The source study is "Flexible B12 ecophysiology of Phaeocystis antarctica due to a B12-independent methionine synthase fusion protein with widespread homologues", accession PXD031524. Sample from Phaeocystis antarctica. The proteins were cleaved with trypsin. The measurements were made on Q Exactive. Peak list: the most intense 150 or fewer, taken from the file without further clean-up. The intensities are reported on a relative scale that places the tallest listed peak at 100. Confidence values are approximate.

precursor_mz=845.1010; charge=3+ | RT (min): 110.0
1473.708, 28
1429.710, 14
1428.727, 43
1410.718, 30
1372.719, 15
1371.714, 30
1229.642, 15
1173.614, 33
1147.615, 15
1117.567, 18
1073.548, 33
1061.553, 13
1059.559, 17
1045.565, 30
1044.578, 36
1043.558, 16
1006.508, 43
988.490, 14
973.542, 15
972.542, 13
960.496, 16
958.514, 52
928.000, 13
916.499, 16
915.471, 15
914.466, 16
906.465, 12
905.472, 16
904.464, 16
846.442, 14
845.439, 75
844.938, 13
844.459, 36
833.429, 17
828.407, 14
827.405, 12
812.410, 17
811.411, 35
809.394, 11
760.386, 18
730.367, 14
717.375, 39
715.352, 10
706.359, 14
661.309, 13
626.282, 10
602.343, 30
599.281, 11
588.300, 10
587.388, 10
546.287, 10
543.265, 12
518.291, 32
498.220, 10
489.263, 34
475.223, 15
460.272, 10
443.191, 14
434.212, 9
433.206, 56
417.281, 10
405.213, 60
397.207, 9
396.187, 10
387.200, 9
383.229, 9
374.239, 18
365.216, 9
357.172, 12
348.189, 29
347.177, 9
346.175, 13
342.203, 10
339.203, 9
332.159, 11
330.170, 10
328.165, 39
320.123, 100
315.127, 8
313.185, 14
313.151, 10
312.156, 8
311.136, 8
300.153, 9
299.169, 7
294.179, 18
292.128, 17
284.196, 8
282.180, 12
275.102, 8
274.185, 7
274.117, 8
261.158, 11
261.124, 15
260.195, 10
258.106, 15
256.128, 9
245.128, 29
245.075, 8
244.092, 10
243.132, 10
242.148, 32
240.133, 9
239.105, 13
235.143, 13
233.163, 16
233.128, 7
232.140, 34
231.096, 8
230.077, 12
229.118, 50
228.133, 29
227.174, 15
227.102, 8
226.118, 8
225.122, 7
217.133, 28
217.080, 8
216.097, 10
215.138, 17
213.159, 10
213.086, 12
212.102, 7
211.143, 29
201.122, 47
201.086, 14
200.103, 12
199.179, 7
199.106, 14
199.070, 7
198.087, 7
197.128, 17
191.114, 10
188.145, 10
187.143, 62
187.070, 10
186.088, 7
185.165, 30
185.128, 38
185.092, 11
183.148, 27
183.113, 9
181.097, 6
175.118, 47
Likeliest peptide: N(deam)GFILDPFTVGPTNTLQDLDNIK, 0.95
Molecular formula: C114H177N27O38
Error: +2.5 ppm
Cleavages seen: 15 of 22
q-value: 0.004
Source protein: Inosine-5'-monophosphate dehydrogenase (PANT1444_LOCUS21979, A0A7S0I6D9)
Organism: Phaeocystis antarctica
Order not shown by the fragments: N1-F3, P7-T9, P12-T13, L16-Q17, I22-K23
Interpreted peaks: 260.20 = y2 +IK | 374.24 = y3 +N | 489.26 = y4 +D | 602.34 = y5 +L | 717.38 = y6 +D | 958.51 = y8 +LQ | 1059.56 = y9 +T | 1173.61 = y10 +N | 1371.71 = y12 +PT | 1428.73 = y13 +G | 320.12 = b3 +N(deam)GF | 433.21 = b4 +I | 546.29 = b5 +L | 661.31 = b6 +D | 1006.51 = b9 +PFT | 828.41 = y7-NH3 | 1410.72 = y13-H2O | 706.36 = y13-NH3(2+) | 928.00 = y17-H2O(2+) | 988.49 = b9-H2O | 292.13 = a3 | 405.21 = a4 | 518.29 = a5 | 256.13 = int GPT | 313.15 = int PTN | 328.17 = int PFT-H2O | 342.20 = int ILD | 346.18 = int PFT | 348.19 = int FTV | 434.21 = b4 iso1 | 1372.72 = y12 iso1